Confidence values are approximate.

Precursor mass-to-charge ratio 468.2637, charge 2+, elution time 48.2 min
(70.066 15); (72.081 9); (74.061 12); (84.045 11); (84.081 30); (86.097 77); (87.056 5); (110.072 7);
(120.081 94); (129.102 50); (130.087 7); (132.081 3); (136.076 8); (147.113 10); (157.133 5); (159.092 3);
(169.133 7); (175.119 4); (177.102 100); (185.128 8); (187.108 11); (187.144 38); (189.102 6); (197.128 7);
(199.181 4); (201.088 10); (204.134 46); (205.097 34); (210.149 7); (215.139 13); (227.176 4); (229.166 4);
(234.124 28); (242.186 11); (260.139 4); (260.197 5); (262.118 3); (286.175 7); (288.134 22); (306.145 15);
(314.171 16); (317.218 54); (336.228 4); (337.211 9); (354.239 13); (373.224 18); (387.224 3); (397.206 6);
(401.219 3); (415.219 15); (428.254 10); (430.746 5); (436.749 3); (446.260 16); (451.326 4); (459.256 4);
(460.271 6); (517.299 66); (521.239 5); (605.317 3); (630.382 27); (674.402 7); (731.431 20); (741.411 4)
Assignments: 147.113 y1, 260.197 y2, 446.260 y3, 517.299 y4, 630.382 y5, 731.431 y6, 205.097 b2, 306.145 b3, 129.102 y1-H2O, 130.087 y1-NH3, 242.186 y2-H2O, 428.254 y3-H2O, 430.746 y7-H2O²⁺, 288.134 b3-H2O, 401.219 b4-H2O, 177.102 a2, 459.256 parent-H2O²⁺, 157.133 LA-CO internal, 185.128 LA internal, 187.144 TL-CO internal, 197.128 TL-H2O internal, 215.139 TL internal, 286.175 TLA internal, 74.061 immonium T, 84.081 immonium K-NH3, 86.097 immonium L/I, 120.081 immonium F
Candidate sequences: {"GFTLAE[Carbamidomethyl]LK": "more likely than not"}
Neutral mass: 934.513 Da

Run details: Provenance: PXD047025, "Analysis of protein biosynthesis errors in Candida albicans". Sample species: Candida albicans. enzyme=trypsin. Spectra were acquired on Q Exactive.